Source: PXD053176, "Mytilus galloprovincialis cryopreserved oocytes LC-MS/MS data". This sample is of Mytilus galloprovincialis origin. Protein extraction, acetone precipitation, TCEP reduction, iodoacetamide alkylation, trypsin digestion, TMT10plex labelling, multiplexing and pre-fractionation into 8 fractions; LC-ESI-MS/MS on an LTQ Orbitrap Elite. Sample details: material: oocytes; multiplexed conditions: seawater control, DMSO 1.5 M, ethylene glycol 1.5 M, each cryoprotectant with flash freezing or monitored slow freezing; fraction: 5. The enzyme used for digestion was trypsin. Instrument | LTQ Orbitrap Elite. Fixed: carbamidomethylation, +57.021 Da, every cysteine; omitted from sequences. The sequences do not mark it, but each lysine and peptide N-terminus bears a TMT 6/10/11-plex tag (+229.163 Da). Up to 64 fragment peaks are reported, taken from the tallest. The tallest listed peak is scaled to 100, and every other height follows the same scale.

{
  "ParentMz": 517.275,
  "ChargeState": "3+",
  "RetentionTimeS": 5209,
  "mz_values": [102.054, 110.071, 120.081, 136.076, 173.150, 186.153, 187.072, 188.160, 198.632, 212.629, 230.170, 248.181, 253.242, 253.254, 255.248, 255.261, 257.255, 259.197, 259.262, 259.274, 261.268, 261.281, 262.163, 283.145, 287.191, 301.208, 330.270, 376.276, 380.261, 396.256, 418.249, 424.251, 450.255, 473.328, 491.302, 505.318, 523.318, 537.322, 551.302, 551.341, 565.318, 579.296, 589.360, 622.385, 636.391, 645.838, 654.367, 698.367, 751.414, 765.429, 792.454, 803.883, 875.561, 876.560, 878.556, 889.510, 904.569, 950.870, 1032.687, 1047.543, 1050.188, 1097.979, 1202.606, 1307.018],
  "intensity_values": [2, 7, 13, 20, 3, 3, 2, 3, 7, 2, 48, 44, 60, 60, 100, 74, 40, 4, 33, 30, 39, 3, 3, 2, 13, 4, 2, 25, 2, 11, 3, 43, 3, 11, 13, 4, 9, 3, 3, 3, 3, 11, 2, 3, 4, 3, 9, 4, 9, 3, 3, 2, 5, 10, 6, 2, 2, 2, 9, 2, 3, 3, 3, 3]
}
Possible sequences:
- HGDYPEVM(ox)K 85%
- GHDYPEVM(ox)K 5%
These differ by one swap of neighbours.
Modified residues: oxidation on M8
Formula: C63[13C]8H110N14[15N]2O20S
Monoisotopic mass: 1548.8012 Da
Backbone bonds with an ion: 5 of 8
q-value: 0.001
Source protein: beta-glucosidase (MGAL_10B021110, A0A8B6FKQ6)
Protein positions: 735-743
Taxon: Mytilus galloprovincialis
Ions assigned (best match): y1 376.276 | y2 523.318 | y2^2+ 262.163 | y3 622.385 | y4 751.414 | b2 424.251 | b2^2+ 212.629 | a2 396.256 | immonium E 102.054 | immonium H 110.071 | immonium Y 136.076 | cleaved tag 230.170